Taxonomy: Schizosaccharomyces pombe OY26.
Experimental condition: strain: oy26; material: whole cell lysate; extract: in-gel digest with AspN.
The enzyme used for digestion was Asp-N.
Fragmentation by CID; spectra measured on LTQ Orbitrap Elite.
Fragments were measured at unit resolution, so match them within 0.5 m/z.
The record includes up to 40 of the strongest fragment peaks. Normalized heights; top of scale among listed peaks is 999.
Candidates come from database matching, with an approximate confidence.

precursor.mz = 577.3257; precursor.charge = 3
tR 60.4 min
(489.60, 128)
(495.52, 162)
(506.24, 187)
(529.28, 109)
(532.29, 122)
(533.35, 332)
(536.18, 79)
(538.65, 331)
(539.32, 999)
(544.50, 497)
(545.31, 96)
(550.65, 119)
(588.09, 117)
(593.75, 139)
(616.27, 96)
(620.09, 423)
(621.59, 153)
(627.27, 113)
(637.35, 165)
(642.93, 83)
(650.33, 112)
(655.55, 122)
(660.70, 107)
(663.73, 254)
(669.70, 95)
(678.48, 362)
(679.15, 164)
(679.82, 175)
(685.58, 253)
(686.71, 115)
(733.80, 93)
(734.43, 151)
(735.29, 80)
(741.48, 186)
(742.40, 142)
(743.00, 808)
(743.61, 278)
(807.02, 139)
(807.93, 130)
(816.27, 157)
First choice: DMKNVKRLAEIGEKV
P(correct): 99%
Mods: none; Elemental formula: C74H132N22O23S; Error: -0.2 ppm; Matched intensity: 24%; Backbone bonds with an ion: 3 of 14; Source protein: Uncharacterized hydrolase C25B8.12c (SPAC25B8.12c, Q9UTA6); Residues: 136-150; Organism: Schizosaccharomyces pombe; Measured neutral mass: 1728.955 Da; Stretches of unproven order: M2-N4, V5-K14
Annotated peaks: b14+++ 538.65, y14+++ 539.32, y11++ 621.59, y12++ or b12++ 678.48, b14++ 807.02